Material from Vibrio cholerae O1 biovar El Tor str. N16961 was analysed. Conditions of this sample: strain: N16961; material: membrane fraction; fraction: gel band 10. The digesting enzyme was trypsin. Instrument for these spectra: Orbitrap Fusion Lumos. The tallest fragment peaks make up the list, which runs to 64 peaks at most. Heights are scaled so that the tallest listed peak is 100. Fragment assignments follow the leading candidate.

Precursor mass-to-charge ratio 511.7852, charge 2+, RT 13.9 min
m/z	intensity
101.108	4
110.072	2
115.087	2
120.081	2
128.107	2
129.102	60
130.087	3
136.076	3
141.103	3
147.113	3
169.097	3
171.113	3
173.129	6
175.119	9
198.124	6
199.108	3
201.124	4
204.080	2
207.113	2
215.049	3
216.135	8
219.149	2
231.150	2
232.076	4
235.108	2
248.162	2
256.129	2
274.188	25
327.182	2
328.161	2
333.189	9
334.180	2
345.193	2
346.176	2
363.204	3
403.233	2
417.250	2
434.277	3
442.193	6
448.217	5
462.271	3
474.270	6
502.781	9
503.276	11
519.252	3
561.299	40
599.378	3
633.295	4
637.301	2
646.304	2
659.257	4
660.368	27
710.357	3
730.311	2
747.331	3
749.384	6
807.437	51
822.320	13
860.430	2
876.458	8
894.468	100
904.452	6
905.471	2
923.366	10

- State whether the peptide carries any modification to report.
  No, nothing to report.

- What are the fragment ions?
  a1	101.108
immonium F	120.081
y1	175.119
b2-H2O	198.124
b2-NH3	199.108
internal SF-CO	207.113
b2	216.135
internal SF	235.108
y2	274.188
b3-H2O	345.193
b3-NH3	346.176
b3	363.204
y3	403.233
a4	434.277
b4	462.271
y4	474.270
precursor-H2O++	502.781
precursor-NH3++	503.276
y5	561.299
y6	660.368
b7	749.384
y7	807.437
y8-H2O	876.458
y8	894.468

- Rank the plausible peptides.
  - KSFVSAEVR, probability 0.99

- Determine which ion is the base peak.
  mz=894.468; ion=y8; description=the last 8 residues (SFVSAEVR), charge 1+

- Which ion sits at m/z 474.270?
  The ion at m/z 474.270 is y4, corresponding to the last 4 residues (AEVR), charge 1+.